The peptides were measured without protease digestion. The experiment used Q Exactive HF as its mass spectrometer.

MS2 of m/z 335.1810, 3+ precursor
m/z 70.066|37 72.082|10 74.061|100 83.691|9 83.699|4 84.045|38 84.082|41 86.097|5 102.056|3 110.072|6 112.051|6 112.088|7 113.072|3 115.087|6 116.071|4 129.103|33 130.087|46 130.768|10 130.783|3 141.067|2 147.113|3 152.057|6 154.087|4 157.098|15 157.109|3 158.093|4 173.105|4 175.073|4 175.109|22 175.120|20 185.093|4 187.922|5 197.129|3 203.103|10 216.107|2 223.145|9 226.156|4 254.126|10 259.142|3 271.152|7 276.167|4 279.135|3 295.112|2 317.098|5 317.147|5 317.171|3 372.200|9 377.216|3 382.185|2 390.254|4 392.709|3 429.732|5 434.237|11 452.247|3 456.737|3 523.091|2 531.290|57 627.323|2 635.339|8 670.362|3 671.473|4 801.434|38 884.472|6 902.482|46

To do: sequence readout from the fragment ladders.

With a charge of 3+, the precursor at m/z 335.1810 amounts to 1002.521 Da as a neutral molecule.

Beginning at water plus a proton (19.018), read the y ions from the C-terminus:
y1 175.120: +156.102 = R
y2 276.167: +101.047 = T
y3 377.216: +101.049 = T
y4 434.237: +57.021 = G
y5 531.290: +97.053 = P
y7 801.434: +270.144 = possibly N + R (order not shown)
y8 902.482: +101.048 = T
Spacing between the final y ion and MH+: 101.05 = T

Reading from the N-terminal end, the b series starts at a proton (1.007):
b2 203.103: +202.096 = possibly A + M, or C + V, or T + T (order not shown)
b3 317.147: +114.044 = N
b ion 627.323: +310.176 = a gap of unknown composition
The gap from the last b ion to the whole peptide (MH+, less water) is 358.19, which corresponds to a gap of unknown composition

Across the two ladders, b 317.147 to the complement of y 531.290: 156.10 = R

The match is TTNRPGTTR (calculated mass 1002.521 Da).

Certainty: 99%
Annotation: 175.120 -> y1 +R; 276.167 -> y2 +T; 377.216 -> y3 +T; 434.237 -> y4 +G; 531.290 -> y5 +P; 801.434 -> y7 +NR; 902.482 -> y8 +T; 203.103 -> b2 +TT; 317.147 -> b3 +N; 627.323 -> b6 +RPG; 157.109 -> y1-H2O; 158.093 -> y1-NH3; 259.142 -> y2-NH3; 670.362 -> y6-NH3; 392.709 -> y7-NH3++; 884.472 -> y8-H2O; 185.093 -> b2-H2O; 74.061 -> a1; 175.109 -> a2; 271.152 -> int(NR); 372.200 -> int(TNR); 70.066 -> immonium P; 112.088 -> immonium R-NH3